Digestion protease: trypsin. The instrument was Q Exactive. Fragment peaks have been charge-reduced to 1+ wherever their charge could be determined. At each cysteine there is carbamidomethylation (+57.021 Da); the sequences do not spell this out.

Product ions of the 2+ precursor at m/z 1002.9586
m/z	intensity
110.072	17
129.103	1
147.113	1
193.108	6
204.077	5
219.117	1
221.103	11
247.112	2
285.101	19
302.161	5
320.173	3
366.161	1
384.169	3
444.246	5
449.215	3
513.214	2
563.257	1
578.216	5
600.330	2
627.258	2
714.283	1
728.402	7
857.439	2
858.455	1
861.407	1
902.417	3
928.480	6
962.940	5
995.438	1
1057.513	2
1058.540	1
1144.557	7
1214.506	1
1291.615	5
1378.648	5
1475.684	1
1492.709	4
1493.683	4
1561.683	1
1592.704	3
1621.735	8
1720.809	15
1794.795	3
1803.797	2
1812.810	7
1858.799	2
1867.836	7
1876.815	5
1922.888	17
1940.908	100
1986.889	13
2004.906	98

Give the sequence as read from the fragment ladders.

The precursor sits at m/z 1002.9586 with charge 2+, so the neutral mass is 2003.903 Da.

The y ladder begins at 19.018 (water plus a proton) and is read from the C-terminus:
y1 147.113: +128.095 = K
y 444.246: +297.133 = a stretch that the mass alone does not identify
y 728.402: +284.156 = a gap that could be Q + R
y 857.439: +129.037 = E
y 928.480: +71.041 = A
y 1057.513: +129.033 = E
y 1144.557: +87.044 = S
y 1291.615: +147.058 = F
y 1378.648: +87.033 = S
y 1492.709: +114.061 = N
y 1621.735: +129.026 = E
y 1720.809: +99.074 = V
y 1867.836: +147.027 = M(+15.99)
The gap from the last y ion to the whole peptide (MH+) is 137.07, which corresponds to H

b ions: N-terminus first, starting mass one proton (1.007):
b2 285.101: +284.094 = a gap that could be H + M(+15.99)
b3 384.169: +99.068 = V
b4 513.214: +129.045 = E
b5 627.258: +114.044 = N
b6 714.283: +87.025 = S
b 1561.683: +847.400 = a stretch that the mass alone does not identify
b 1858.799: +297.116 = a stretch that the mass alone does not identify
Final b -> MH+ less water: 128.10 = K

From these steps alone: HM[+15.9949]VENSFSEAE[gap 284.156][gap 297.116]K.

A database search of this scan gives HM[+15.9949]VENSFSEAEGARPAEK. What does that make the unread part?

284.156: GAR, 284.160 by calculation
297.116: PAE, 297.132 by calculation
The peptide's calculated mass is 2003.901 Da.

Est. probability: 0.99
Fragment assignments:
- 147.113: y_1
- 444.246: y_4
- 728.402: y_7
- 857.439: y_8
- 928.480: y_9
- 1057.513: y_10
- 1144.557: y_11
- 1291.615: y_12
- 1378.648: y_13
- 1492.709: y_14
- 1621.735: y_15
- 1720.809: y_16
- 1867.836: y_17
- 285.101: b_2
- 384.169: b_3
- 513.214: b_4
- 627.258: b_5
- 714.283: b_6
- 1561.683: b_14
- 1858.799: b_17
- 129.103: y_1-H2O
- 1475.684: y_14-NH3
- 221.103: b_2-CH4SO
- 320.173: b_3-CH4SO
- 366.161: b_3-H2O
- 449.215: b_4-CH4SO
- 563.257: b_5-CH4SO
- 1794.795: b_17-CH4SO
- 2004.906: parent
- 110.072: imm. H